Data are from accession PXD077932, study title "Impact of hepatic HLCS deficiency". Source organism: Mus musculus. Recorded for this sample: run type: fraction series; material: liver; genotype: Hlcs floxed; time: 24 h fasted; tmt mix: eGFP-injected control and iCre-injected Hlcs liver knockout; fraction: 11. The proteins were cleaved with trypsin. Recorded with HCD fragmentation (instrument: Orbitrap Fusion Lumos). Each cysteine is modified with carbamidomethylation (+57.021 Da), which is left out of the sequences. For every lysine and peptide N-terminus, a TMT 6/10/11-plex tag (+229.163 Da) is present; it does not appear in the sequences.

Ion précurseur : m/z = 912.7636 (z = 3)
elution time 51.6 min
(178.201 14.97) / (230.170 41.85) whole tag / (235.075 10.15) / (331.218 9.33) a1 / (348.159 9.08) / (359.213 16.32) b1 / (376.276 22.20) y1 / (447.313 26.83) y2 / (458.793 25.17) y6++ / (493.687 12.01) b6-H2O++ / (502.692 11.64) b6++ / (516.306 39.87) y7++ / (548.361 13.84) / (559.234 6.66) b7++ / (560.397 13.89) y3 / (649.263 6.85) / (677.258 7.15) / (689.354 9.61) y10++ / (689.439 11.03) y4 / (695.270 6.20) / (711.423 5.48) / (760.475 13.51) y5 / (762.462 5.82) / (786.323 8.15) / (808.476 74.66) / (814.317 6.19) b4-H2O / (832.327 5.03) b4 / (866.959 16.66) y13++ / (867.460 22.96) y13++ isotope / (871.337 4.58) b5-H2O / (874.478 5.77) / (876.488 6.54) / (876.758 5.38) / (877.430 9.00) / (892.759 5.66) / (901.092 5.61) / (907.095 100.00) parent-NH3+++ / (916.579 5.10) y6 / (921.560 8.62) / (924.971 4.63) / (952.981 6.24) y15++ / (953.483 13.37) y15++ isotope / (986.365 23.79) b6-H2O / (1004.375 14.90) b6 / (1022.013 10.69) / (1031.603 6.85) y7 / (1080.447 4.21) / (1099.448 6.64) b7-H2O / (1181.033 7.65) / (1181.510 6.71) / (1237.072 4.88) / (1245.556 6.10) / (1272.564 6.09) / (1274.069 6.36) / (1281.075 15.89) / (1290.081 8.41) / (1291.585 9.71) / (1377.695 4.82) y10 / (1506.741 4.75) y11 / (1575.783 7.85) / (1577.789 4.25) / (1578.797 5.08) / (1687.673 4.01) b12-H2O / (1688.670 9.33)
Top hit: ECCH[+15.9949]GDLLECADDRAELAK [75%]
Neutral mass: 2735.269 Da